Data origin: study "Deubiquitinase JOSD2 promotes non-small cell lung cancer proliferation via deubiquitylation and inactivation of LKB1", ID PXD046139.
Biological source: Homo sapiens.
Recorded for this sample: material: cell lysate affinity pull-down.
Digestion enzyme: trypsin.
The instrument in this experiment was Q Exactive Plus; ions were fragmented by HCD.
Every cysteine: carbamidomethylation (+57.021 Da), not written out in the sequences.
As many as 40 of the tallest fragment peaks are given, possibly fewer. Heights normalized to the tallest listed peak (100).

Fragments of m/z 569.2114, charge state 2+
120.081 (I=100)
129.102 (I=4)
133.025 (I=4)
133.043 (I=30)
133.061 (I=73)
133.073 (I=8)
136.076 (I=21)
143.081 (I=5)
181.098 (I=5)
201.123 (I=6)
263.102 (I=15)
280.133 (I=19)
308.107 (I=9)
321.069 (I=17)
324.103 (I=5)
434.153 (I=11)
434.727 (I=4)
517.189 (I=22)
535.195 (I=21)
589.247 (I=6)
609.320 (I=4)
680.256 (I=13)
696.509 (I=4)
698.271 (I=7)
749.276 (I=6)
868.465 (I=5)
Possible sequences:
#1 CCLTYCFN (99%)
Modifications: only the fixed ones | Molecular formula: C47H68N12O15S3 | Intensity explained: 85% | Cleavages seen: 6 of 7 | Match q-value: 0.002 | Protein: Ubiquitin-ribosomal protein eS31 fusion protein (RPS27A, P62979) | Protein's organism: Homo sapiens
Interpreted peaks:
| m/z | ion |
|---|---|
| 120.08 | immonium F |
| 133.04 | a1 |
| 133.06 | y1 |
| 136.08 | immonium Y |
| 263.10 | y2-NH3 |
| 280.13 | y2 |
| 308.11 | internal-CF |
| 321.07 | b2 |
| 324.10 | internal-YC |
| 434.15 | b3 |
| 517.19 | b4-H2O |
| 535.20 | b4 |
| 680.26 | b5-H2O |
| 698.27 | b5 |